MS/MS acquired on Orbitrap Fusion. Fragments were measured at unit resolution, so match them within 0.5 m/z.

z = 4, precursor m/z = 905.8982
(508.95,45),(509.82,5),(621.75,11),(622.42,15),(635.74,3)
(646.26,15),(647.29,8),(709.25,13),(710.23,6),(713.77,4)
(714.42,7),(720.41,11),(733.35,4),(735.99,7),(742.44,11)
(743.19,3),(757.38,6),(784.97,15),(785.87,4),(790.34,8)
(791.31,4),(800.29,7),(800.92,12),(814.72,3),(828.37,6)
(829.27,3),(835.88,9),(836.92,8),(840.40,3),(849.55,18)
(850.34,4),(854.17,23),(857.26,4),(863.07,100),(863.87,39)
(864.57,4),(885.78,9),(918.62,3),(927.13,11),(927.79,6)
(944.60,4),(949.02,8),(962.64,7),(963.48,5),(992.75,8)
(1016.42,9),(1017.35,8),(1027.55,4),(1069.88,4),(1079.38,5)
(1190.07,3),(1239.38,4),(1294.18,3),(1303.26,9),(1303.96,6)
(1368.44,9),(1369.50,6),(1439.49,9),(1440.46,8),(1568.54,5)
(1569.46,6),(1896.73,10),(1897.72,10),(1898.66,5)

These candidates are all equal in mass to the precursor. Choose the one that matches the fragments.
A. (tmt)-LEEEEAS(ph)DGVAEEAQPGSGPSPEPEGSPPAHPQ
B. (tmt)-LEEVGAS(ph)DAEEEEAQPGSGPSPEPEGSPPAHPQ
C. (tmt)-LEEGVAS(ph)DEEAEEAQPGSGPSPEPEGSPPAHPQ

Choose C, (tmt)-LEEGVAS(ph)DEEAEEAQPGSGPSPEPEGSPPAHPQ. How many b and y ions does each candidate match? 17 for A, 18 for B and 20 for C.

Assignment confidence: 0.99
What each peak is: 508.95 -> y10 2+, 621.75 -> y12 2+, 646.26 -> y6, 647.29 -> y6 M+1, 713.77 -> y14 2+, 720.41 -> b11 2+, 733.35 -> y7, 742.44 -> y15 2+, 757.38 -> b5, 784.97 -> b12 2+, 790.34 -> y8, 791.31 -> y8 M+1, 828.37 -> b6, 829.27 -> b6 M+1, 835.88 -> b14-H3PO4 2+, 849.55 -> b13 2+, 863.07 -> y18 2+, 927.13 -> y19 2+, 962.64 -> y20 2+, 1016.42 -> y10, 1239.38 -> b9, 1294.18 -> b23-H2O 2+, 1303.26 -> b23 2+, 1368.44 -> b10, 1369.50 -> b10 M+1, 1439.49 -> b11, 1440.46 -> b11 M+1, 1568.54 -> b12, 1896.73 -> b15, 1897.72 -> b15 M+1